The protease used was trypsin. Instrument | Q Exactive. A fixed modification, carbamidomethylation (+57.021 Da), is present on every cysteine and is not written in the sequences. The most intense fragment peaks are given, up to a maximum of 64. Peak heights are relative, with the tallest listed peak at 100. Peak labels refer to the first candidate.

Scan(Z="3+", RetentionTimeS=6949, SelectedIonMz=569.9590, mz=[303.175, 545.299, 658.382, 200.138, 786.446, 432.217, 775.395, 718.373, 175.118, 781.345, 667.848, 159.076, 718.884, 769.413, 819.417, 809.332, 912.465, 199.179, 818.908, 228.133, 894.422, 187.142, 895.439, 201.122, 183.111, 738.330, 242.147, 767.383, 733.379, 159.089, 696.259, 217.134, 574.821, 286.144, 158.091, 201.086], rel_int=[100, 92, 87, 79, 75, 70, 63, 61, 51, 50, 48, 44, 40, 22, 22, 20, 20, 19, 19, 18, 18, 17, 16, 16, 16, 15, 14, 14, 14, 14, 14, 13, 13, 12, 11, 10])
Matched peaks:
158.091,y1-NH3
159.076,b2
175.118,y1
200.138,NL-CO internal
228.133,NL internal
242.147,LQ internal
303.175,y2
432.217,y3
545.299,y4
658.382,y5
667.848,y11++
718.373,y12++
769.413,y6-NH3
775.395,y13++
786.446,y6
809.332,b8
818.908,y14++
Ranking:
1. ASNTGENLLQLLEQR and a sodium ion in place of a proton (+21.982 Da), position not fixed by the fragments - 90%
Observed mass: 1706.855 Da